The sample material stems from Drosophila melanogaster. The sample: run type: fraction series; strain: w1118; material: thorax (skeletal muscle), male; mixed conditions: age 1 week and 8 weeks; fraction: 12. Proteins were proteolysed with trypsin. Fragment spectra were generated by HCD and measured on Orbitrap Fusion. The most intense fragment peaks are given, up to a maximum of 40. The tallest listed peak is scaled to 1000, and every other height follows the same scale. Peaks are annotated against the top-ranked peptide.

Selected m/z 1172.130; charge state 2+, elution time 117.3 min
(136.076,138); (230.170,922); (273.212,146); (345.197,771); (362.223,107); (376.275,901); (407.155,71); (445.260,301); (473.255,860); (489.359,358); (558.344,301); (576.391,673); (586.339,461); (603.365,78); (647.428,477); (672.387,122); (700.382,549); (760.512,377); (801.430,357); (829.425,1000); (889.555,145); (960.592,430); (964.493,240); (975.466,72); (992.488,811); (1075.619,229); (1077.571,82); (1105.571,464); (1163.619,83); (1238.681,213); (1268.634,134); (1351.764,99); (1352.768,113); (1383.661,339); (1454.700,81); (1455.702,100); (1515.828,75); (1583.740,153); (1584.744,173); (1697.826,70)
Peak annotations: 829.43 = b_5, 230.17 = intact tag, 376.28 = y_1, 473.26 = b_2, 992.49 = b_6, 345.20 = b_1, 576.39 = y_3, 700.38 = b_4, 647.43 = y_4, 1105.57 = b_7, 586.34 = b_3, 960.59 = y_7, 760.51 = y_5, 489.36 = y_2, 801.43 = a_5, 1383.66 = b_9, 445.26 = a_2, 558.34 = a_3, 964.49 = a_6, 1075.62 = y_8, 1238.68 = y_9, 1584.74 = b_11 iso1, 1583.74 = b_11, 889.56 = y_6, 136.08 = immonium Y, 1268.63 = b_8, 672.39 = a_4, 1352.77 = y_10 iso1, 1455.70 = b_10 iso1, 1351.76 = y_10, 1163.62 = precursor-NH3 2+, 1077.57 = a_7, 1454.70 = b_10, 975.47 = b_6-NH3, 407.16 = internal NEY
Possible sequences:
* [TMT6plex]-DQLNEYLYDAELASLK[TMT6plex]: 99%
Elemental formula: C100[13C]8H169N21[15N]2O34
Calculated monoisotopic mass: 2342.2411 Da
Share of listed intensity explained: 96%
Backbone bonds with an ion: 15 of 15
Protein match: Insulin-degrading enzyme (Ide, P22817)
Taxon: Drosophila melanogaster
Neutral mass: 2342.245 Da
Order not fixed by the main ion series: none